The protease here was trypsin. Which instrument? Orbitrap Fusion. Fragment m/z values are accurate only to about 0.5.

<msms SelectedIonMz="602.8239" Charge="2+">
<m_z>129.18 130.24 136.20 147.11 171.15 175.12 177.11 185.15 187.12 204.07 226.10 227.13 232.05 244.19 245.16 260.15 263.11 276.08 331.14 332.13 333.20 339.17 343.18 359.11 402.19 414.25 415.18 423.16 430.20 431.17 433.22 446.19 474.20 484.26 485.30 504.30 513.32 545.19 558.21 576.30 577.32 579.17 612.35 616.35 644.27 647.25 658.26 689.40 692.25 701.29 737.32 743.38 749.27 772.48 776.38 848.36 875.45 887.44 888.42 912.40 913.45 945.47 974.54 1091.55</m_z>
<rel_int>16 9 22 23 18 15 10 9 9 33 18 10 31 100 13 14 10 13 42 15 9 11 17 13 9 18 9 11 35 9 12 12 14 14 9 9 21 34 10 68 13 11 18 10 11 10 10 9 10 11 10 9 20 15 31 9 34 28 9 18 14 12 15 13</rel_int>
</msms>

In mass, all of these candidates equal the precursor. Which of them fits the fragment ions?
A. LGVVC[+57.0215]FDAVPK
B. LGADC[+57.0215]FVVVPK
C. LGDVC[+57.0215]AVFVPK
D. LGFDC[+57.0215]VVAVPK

Candidate D. Matches (b and y ions) = 7 for A, 6 for B, 8 for C and 12 for D.

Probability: 99%
Identified fragments:
129.18  y1-H2O
147.11  y1
171.15  b2
226.10  y2-H2O
244.19  y2
343.18  y3
414.25  y4
433.22  b4
513.32  y5
612.35  y6
692.25  b6
772.48  y7
887.44  y8
888.42  y8 iso1
1091.55  y10